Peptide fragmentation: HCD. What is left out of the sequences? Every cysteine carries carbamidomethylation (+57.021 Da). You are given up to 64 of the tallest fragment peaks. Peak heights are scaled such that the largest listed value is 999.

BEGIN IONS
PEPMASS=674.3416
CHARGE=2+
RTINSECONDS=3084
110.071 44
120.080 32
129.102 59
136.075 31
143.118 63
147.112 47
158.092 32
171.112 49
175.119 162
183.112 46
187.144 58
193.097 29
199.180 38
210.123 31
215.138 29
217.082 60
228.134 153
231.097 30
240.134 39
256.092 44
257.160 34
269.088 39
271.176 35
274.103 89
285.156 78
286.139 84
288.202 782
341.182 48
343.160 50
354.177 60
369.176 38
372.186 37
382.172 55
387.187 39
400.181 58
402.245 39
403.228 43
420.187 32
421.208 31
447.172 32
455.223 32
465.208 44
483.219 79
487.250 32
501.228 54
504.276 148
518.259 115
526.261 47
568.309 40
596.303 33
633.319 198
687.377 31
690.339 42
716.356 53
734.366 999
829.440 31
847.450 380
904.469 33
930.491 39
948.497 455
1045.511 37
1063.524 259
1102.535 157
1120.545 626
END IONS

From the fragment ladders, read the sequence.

The uncharged mass of the precursor at m/z 674.3416 (2+) is 1346.669 Da.

y-ion ladder, read starting at the C-terminus, from H2O plus a proton (19.018):
y1 175.119: +156.101 = R
y2 288.202: +113.083 = L/I
y3 403.228: +115.026 = D
y4 504.276: +101.048 = T
y5 633.319: +129.043 = E
y6 734.366: +101.047 = T
y7 847.450: +113.084 = L/I
y8 948.497: +101.047 = T
y9 1063.524: +115.027 = D
y10 1120.545: +57.021 = G
Beyond the last y ion, up to the whole peptide (MH+): 227.13 = a gap that may be A + R, or L/I + N, or Q + V (this step gives no order)

b series, read from the N-terminus, starting from a proton (1.007):
b? 228.134: +227.127 = a gap that may be A + R, or L/I + N, or Q + V (this step gives no order)
b? 285.156: +57.022 = G
b? 400.181: +115.025 = D
b? 501.228: +101.047 = T

Sequence with mass gaps: (227.127 Da)GDTLTETDLR. L = Leu or Ile.

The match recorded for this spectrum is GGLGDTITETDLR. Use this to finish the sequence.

The gap of 227.127 is GGL, calculated 227.127.
The whole peptide comes to 1346.668 Da, against 1346.669 measured.

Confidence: 0.99
Interpreted peaks:
m/z 175.12: y1
m/z 288.20: y2
m/z 403.23: y3
m/z 504.28: y4
m/z 633.32: y5
m/z 734.37: y6
m/z 847.45: y7
m/z 948.50: y8
m/z 1063.52: y9
m/z 1120.55: y10
m/z 228.13: b3
m/z 285.16: b4
m/z 400.18: b5
m/z 501.23: b6
m/z 158.09: y1-NH3
m/z 271.18: y2-NH3
m/z 487.25: y4-NH3
m/z 716.36: y6-H2O
m/z 829.44: y7-H2O
m/z 930.49: y8-H2O
m/z 1045.51: y9-H2O
m/z 1102.54: y10-H2O
m/z 210.12: b3-H2O
m/z 382.17: b5-H2O
m/z 483.22: b6-H2O
m/z 596.30: b7-H2O
m/z 257.16: a4
m/z 372.19: a5
m/z 143.12: int GL-CO
m/z 171.11: int GL
m/z 187.14: int TI-CO
m/z 215.14: int TI
m/z 217.08: int DT
m/z 231.10: int TE
m/z 256.09: int GDT-H2O
m/z 274.10: int GDT
m/z 286.14: int LGD
m/z 343.16: int GLGD
m/z 387.19: int LGDT
m/z 447.17: int TETD